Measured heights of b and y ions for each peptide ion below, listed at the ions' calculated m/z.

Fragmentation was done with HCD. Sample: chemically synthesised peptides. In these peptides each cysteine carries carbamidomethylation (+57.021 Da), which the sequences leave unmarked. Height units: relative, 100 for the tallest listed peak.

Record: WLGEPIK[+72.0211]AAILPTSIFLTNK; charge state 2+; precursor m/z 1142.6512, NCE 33
147.11 : 9 y1
261.16 : 15 y2
300.17 : 24 b2
357.19 : 20 b3
362.20 : 22 y3
475.29 : 21 y4
486.23 : 12 b4
583.29 : 5 b5
622.36 : 39 y5
696.37 : 4 b6
735.44 : 7 y6
822.47 : 7 y7
923.52 : 4 y8
967.52 : 6 b8
1020.57 : 100 y9
1038.56 : 9 b9
1133.66 : 47 y10
1151.65 : 8 b10
1246.74 : 23 y11
1264.73 : 10 b11
1317.78 : 36 y12
1388.81 : 41 y13
1588.93 : 20 y14
1702.01 : 5 y15
1799.07 : 14 y16

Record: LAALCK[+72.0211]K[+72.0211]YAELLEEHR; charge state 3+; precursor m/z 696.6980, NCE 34
175.12 : 100 y1
185.13 : 98 b2
256.17 : 47 b3
312.18 : 54 y2
342.18 : 9 y5++
570.26 : 57 y4
683.35 : 77 y5
780.41 : 19 y11++
796.43 : 58 y6
925.47 : 58 y7
996.51 : 71 y8
1159.57 : 90 y9
1359.69 : 37 y10
1559.81 : 15 y11

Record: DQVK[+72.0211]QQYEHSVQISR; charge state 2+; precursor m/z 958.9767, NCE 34
175.12 : 100 y1
244.09 : 61 b2
262.15 : 17 y2
343.16 : 19 b3
671.34 : 11 b5
689.39 : 23 y6
787.90 : 12 y12++
826.45 : 23 y7
955.50 : 17 y8
1118.56 : 37 y9
1246.62 : 34 y10
1374.68 : 20 y11
1574.79 : 13 y12

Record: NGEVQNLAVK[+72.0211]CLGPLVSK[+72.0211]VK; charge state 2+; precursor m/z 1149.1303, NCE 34
147.11 : 20 y1
172.07 : 35 b2
246.18 : 21 y2
301.11 : 99 b3
400.18 : 25 b4
446.30 : 27 y3
528.24 : 16 b5
533.33 : 100 y4
632.40 : 19 y5
755.37 : 23 b7
826.41 : 12 b8
842.53 : 48 y7
899.56 : 95 y8
1012.64 : 27 y9

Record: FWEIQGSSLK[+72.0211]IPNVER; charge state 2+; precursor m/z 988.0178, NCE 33
175.12 : 83 y1
334.15 : 72 b2
463.20 : 48 b3
614.33 : 100 y5
727.41 : 20 y6
927.53 : 16 y7
1040.61 : 13 y8
1214.67 : 19 y10
1271.70 : 35 y11

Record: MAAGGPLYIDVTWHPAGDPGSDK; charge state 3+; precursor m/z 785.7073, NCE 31
147.11 : 40 y1
175.09 : 43 y3++
203.08 : 37 b2
262.14 : 18 y2
274.12 : 21 b3
331.14 : 4 b4
349.17 : 12 y3
406.19 : 5 y4
490.73 : 12 y10++
503.25 : 100 y5
583.76 : 6 y11++
598.30 : 8 b7
675.29 : 8 y7
683.82 : 3 y13++
741.34 : 16 y14++
746.33 : 13 y8
761.37 : 4 b8
797.88 : 27 y15++
843.38 : 37 y9
879.41 : 16 y16++
926.94 : 6 b18++
975.46 : 3 b19++
1012.99 : 3 y19++
1041.50 : 11 y20++
1166.52 : 13 y11
1267.57 : 4 y12
1366.64 : 3 y13
1481.67 : 6 y14

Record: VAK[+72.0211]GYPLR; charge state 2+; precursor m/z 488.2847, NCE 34
171.11 : 12 b2
175.12 : 63 y1
288.20 : 13 y2
303.17 : 5 y5++
371.23 : 10 b3
385.26 : 24 y3
403.23 : 13 y6++
428.25 : 2 b4
438.75 : 2 y7++
548.32 : 12 y4
605.34 : 100 y5
805.46 : 52 y6
876.49 : 30 y7

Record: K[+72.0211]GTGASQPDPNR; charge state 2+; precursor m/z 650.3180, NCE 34
175.12 : 13 y1
258.14 : 26 b2
359.19 : 22 b3
386.21 : 100 y3
416.21 : 3 b4
487.25 : 3 b5
501.24 : 8 y4
506.24 : 8 b10++
598.29 : 48 y5
726.35 : 5 y6
813.38 : 31 y7
884.42 : 8 y8
941.44 : 30 y9
1011.47 : 10 b10
1042.49 : 24 y10
1099.51 : 21 y11

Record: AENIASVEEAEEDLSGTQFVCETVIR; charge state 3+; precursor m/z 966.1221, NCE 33
175.12 : 100 y1
315.13 : 36 b3
777.39 : 89 y6
876.46 : 58 y7
1023.53 : 85 y8
1396.69 : 54 y12

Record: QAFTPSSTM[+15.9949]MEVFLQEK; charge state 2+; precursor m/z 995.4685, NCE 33
147.11 : 80 y1
200.10 : 53 b2
347.17 : 79 b3
664.37 : 85 y5
1023.52 : 62 y8
1542.72 : 100 y13